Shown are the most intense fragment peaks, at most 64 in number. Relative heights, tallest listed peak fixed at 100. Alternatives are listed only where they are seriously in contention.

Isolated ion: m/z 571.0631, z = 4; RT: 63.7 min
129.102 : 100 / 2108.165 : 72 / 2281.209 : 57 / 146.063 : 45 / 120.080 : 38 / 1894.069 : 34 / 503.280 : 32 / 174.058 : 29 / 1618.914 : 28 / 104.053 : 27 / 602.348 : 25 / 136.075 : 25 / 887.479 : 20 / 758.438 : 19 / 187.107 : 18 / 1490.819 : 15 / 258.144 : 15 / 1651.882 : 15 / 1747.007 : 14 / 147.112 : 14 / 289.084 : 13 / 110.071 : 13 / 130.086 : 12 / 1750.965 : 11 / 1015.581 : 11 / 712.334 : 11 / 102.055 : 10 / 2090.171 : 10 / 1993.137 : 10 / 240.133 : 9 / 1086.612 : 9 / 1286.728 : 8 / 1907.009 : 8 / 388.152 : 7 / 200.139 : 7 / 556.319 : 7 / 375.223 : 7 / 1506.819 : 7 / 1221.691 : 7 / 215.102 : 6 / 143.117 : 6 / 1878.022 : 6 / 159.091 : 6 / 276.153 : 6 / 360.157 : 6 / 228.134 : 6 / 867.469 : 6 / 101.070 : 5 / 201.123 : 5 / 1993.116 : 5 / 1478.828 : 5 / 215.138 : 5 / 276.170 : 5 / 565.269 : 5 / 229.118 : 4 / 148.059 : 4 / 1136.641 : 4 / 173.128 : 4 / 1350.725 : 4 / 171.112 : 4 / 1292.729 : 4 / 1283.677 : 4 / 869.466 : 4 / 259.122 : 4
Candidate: (+42.01)-MDVFKKGFSIAKEGVVGAVEK, high, 99%
Modified residues: acetylation on the N-terminus | Error: +2.0 ppm | Intensity explained: 82% | Backbone bonds with an ion: 16 of 20 | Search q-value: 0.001 | From protein: Gamma-synuclein (Sncg, Q9Z0F7) | Species: Mus musculus | Observed mass: 2280.223 Da | Stretches of unproven order: G7-F8, S9-I10, G14-V15, G17-A18
Interpreted peaks:
E immonium	102.06
M immonium	104.05
F immonium	120.08
y(1)-H2O	129.10
y(1)-NH3	130.09
AV-CO internal	143.12
a(1)	146.06
y(1)	147.11
AV internal	171.11
SI-CO internal	173.13
b(1)	174.06
DV-CO internal	187.11
AK internal	200.14
SI internal	201.12
DV internal	215.10
VGA internal	228.13
VE internal	229.12
y(2)-H2O	258.14
y(2)	276.15
FK internal	276.17
b(2)	289.08
a(3)	360.16
y(3)	375.22
b(3)	388.15
y(5)	503.28
y(6)	602.35
y(8)	758.44
y(9)-H2O	869.47
y(9)	887.48
y(10)	1015.58
y(11)	1086.61
y(13)	1286.73
y(15)	1490.82
y(16)	1618.91
y(17)	1747.01
y(18)	1894.07
b(18)	1907.01
y(19)	1993.14
y(20)-H2O	2090.17
y(20)	2108.17
p	2281.21

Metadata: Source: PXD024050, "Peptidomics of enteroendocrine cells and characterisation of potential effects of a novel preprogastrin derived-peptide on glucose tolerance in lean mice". The sample originates from Mus musculus. No enzymatic digestion preceded the measurement of these peptides. The data come from Q Exactive.